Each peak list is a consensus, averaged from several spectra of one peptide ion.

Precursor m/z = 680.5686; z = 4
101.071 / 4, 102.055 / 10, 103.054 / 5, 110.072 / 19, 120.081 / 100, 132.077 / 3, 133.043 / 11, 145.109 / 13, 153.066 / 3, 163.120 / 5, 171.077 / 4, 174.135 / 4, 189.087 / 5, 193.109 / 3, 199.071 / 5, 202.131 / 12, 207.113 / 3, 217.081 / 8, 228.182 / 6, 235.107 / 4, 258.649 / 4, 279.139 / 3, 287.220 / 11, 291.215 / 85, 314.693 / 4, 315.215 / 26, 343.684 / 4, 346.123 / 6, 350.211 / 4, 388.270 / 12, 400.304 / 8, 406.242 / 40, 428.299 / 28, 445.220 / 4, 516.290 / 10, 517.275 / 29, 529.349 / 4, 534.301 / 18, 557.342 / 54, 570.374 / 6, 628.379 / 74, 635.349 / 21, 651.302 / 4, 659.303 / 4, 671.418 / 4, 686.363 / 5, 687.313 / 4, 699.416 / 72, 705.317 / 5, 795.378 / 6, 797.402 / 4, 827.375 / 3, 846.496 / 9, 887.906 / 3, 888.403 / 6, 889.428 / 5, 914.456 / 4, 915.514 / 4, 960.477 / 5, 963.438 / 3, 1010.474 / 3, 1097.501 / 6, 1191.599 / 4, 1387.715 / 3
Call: (itraq4)-GILEAAFSEELT(ph)HSTNC(cam)TQDK(itraq4)
P(correct): 0.70
Lower-ranked matches: (itraq4)-GILEAAFSEELTHS(ph)TNC(cam)TQDK(itraq4) (confidence 0.20); (itraq4)-GILEAAFS(ph)EELTHSTNC(cam)TQDK(itraq4) (confidence 0.10)
Same sequence; the site is what is uncertain.
Protein match: C3a anaphylatoxin chemotactic receptor (C3ar1, O09047)
Assignments (best match):
imm(Q): 101.071
imm(E): 102.055
imm(H): 110.072
imm(F): 120.081
imm(C(cam)): 133.043
tag ion: 145.109
ST-H2O internal: 171.077
a1: 174.135
ST internal: 189.087
SE-H2O internal: 199.071
b1: 202.131
FS-CO internal: 207.113
SE internal: 217.081
FS internal: 235.107
y3-H2O(2+): 258.649
a2: 287.220
y1: 291.215
b2: 315.215
SEE internal: 346.123
a3: 400.304
y2: 406.242
b3: 428.299
y3-H2O: 516.290
y3-NH3: 517.275
a4: 529.349
y3: 534.301
b4: 557.342
b5: 628.379
y4: 635.349
y10-H3PO4(2+): 659.303
a6: 671.418
b6: 699.416
y5: 795.378
y14-H3PO4(2+): 888.403
b8-H2O: 915.514
y7: 1010.474
y8: 1097.501
b10: 1191.599
b12-H3PO4: 1387.715

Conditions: The sample material stems from Mus musculus. Spectra were acquired by HCD fragmentation.